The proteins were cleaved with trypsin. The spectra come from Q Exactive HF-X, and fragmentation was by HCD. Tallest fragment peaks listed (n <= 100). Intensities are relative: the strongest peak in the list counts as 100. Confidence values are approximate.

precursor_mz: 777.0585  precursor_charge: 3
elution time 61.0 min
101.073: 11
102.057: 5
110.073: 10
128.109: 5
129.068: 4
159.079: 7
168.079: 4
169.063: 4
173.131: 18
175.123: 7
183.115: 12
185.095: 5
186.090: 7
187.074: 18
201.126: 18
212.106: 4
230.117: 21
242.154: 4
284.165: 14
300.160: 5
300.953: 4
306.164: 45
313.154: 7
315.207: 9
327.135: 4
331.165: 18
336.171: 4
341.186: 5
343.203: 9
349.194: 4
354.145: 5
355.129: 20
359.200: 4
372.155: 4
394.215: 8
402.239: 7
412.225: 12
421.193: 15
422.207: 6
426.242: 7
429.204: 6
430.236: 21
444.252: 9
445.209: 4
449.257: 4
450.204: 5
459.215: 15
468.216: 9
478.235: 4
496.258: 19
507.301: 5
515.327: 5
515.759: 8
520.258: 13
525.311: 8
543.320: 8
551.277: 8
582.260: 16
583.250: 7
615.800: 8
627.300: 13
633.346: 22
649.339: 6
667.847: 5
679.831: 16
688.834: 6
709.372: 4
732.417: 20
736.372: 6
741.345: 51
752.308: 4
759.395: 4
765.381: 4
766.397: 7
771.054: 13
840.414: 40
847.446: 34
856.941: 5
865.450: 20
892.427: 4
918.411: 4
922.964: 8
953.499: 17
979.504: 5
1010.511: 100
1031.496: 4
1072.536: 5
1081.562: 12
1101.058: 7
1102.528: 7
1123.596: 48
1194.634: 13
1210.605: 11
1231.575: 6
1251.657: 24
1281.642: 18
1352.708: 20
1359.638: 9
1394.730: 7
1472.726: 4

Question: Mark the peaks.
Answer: 175.12 [y1 +R], 496.26 [y4 +GYT], 627.30 [y5 +M], 741.35 [y6 +N], 840.41 [y7 +V], 953.50 [y8 +L], 1081.56 [y9 +Q], 1210.61 [y10 +E], 1281.64 [y11 +A], 1394.73 [y12 +L], 766.40 [y13^2+ +H], 865.45 [y15^2+ +PT], 922.96 [y16^2+ +D], 979.50 [y17^2+ +L], 1072.54 [y19^2+ +GE], 1101.06 [y20^2+ +G], 186.09 [b2 +QG], 372.16 [b4 +GE], 468.22 [b9^2+], 688.83 [b13^2+], 422.21 [y3-17], 856.94 [y15-17^2+], 168.08 [b2-18], 169.06 [b2-17], 354.15 [b4-18], 355.13 [b4-17], 582.26 [b6-18], 918.41 [b9-17], 459.22 [b9-18^2+], 1031.50 [b10-17], 515.76 [b10-18^2+], 1102.53 [b11-17], 551.28 [b11-18^2+], 1231.58 [b12-17], 615.80 [b12-18^2+], 1359.64 [b13-17], 679.83 [b13-18^2+], 1472.73 [b14-17], 736.37 [b14-18^2+], 101.07 [a1], 771.05 [precursor-18^3+], 300.16 [internal-GEL], 336.17 [internal-PTH], 449.26 [internal-PTHL], 649.34 [internal-PTHLAE], 102.06 [E immonium], 110.07 [H immonium]

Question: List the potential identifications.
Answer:
1) QGGELDPTHLAEQLVNMGYTR (high)
Probable second peptide in the scan: VTTGAIYDVLVDMR, charge 2, m/z 776.92; its peaks: 201.13 [b2], 306.16 [y2], 359.20 [b4], 421.19 [y3], 430.24 [b5], 520.26 [y4], 543.32 [b6], 633.35 [y5], 732.42 [y6], 847.45 [y7], 1010.51 [y8], 1123.60 [y9], 1194.63 [y10], 1251.66 [y11], 1352.71 [y12]